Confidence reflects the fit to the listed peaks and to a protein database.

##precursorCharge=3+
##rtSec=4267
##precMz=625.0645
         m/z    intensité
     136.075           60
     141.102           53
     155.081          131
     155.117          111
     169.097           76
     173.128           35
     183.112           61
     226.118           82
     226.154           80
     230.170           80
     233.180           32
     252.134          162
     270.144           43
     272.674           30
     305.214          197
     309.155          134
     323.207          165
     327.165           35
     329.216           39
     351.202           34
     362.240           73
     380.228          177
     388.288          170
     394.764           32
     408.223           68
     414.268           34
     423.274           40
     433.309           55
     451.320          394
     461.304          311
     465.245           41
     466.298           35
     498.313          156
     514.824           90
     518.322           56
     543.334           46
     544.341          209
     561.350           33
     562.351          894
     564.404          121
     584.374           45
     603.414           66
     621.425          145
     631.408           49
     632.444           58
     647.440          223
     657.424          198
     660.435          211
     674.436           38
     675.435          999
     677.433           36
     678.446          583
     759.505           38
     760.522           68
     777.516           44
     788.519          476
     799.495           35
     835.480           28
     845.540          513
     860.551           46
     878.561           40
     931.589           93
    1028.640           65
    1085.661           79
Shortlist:
  [TMTpro]-K[TMTpro]YQGLE[Dehydrated]IK[TMTpro] (confidence 90%)
Mods: a TMTpro tag on the N-terminus, a TMTpro tag on K1, dehydration on E6 and a TMTpro tag on K8
Formula: C69[13C]21H148N14[15N]6O21
Precursor mass error: +3.3 ppm
Explained intensity: 39%
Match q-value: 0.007
Protein's organism: Homo sapiens
Observed mass: 1872.172 Da
Marked peaks: 451.320 (y1); 564.404 (y2); 675.435 (y3); 788.519 (y4); 394.764 (y4++); 845.540 (y5); 423.274 (y5++); 1028.640 (b3); 514.824 (b3++); 1085.661 (b4); 543.334 (b4++); 433.309 (y1-H2O); 657.424 (y3-H2O); 329.216 (y3-H2O++); 414.268 (y5-H2O++); 136.075 (imm. Y); 305.214 (cleaved tag)

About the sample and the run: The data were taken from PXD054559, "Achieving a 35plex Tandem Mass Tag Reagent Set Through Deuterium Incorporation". The sample derives from Homo sapiens. Sample details: material: cells. Proteolysis was carried out with trypsin. Peptides were fragmented with HCD.